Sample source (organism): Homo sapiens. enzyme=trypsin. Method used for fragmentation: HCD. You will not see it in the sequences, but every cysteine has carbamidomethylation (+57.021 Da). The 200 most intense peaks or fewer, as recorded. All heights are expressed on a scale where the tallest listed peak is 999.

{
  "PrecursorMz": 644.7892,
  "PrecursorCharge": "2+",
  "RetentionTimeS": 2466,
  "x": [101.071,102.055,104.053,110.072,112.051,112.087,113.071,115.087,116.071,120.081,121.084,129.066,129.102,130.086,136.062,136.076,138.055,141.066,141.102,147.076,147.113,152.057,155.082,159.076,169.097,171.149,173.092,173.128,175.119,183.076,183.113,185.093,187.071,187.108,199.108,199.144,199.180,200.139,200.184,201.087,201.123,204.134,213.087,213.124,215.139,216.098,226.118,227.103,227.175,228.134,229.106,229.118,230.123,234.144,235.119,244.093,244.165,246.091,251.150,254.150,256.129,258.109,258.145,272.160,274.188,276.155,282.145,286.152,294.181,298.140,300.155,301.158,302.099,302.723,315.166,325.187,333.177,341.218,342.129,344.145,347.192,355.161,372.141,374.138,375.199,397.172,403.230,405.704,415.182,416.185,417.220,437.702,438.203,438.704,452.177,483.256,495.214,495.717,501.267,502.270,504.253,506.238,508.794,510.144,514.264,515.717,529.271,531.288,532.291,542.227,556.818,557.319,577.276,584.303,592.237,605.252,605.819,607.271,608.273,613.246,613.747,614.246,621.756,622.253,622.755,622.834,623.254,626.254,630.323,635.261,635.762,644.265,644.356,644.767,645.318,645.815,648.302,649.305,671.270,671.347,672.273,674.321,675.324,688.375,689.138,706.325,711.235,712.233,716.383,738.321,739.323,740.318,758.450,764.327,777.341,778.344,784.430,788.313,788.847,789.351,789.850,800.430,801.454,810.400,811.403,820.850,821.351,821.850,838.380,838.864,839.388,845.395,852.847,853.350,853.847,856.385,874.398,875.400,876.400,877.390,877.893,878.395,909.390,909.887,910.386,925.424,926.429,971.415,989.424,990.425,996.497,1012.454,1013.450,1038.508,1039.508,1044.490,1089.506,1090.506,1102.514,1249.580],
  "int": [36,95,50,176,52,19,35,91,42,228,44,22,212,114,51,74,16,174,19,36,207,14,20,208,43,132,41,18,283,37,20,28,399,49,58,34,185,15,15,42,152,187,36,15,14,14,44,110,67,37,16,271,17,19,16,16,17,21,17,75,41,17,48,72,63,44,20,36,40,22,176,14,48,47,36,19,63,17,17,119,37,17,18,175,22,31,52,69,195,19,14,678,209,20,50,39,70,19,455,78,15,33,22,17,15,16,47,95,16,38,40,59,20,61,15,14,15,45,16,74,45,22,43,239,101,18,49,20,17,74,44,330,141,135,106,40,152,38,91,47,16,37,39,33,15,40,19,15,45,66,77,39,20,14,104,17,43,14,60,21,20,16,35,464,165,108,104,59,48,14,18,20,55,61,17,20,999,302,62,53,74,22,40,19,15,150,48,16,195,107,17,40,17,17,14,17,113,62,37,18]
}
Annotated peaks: 147.113 y1, 204.134 y2, 333.177 y3, 501.267 y5, 648.302 y6, 777.341 y7, 874.398 y8, 437.702 y8(2+), 989.424 y9, 495.214 y9(2+), 1102.514 y10, 187.071 b2, 300.155 b3, 415.182 b4, 788.313 b7, 129.102 y1-18, 130.086 y1-17, 187.108 y2-17, 315.166 y3-18, 483.256 y5-18, 584.303 y6-64, 810.400 y8-64, 856.385 y8-18, 405.704 y8-64(2+), 925.424 y9-64, 971.415 y9-18, 1038.508 y10-64, 282.145 b3-18, 397.172 b4-18, 159.076 a2, 272.160 a3, 141.102 int PA-28, 169.097 int PA, 173.092 int AE-28, 183.076 int AE-18, 185.093 int DP-28, 199.108 int PE-28, 201.087 int AE, 201.123 int DL-28, 213.087 int DP, 227.103 int PE, 229.118 int DL, 258.109 int AEG, 298.140 int PAE, 342.129 int DPE, 344.145 int DLD, 355.161 int PAEG, 374.138 int PEM[Oxidation], 542.227 int PEM[Oxidation]PA, 671.270 int PEM[Oxidation]PAE, 102.055 immonium E, 104.053 immonium M, 230.123 int DL isotope, 301.158 b3 isotope, 416.185 b4 isotope, 438.203 y8(2+) isotope, 438.704 y8(2+) 2nd isotope, 495.717 y9(2+) isotope, 502.270 y5 isotope, 649.305 y6 isotope, 672.273 int PEM[Oxidation]PAE isotope, 778.344 y7 isotope, 811.403 y8-64 isotope, 875.400 y8 isotope, 876.400 y8 2nd isotope, 926.429 y9-64 isotope, 990.425 y9 isotope, 1039.508 y10-64 isotope
Candidate: ADLDPEM[Oxidation]PAEGK
Est. probability: 99%
Lower-ranked matches: -
Mods: oxidation on M7; Monoisotopic mass: 1287.5653 Da; Precursor error: -1.1 ppm; Protein: Protein FAM83D (FAM83D, Q9H4H8); Residues: 344-355; Stretches of unproven order: A1-D2, P8-A9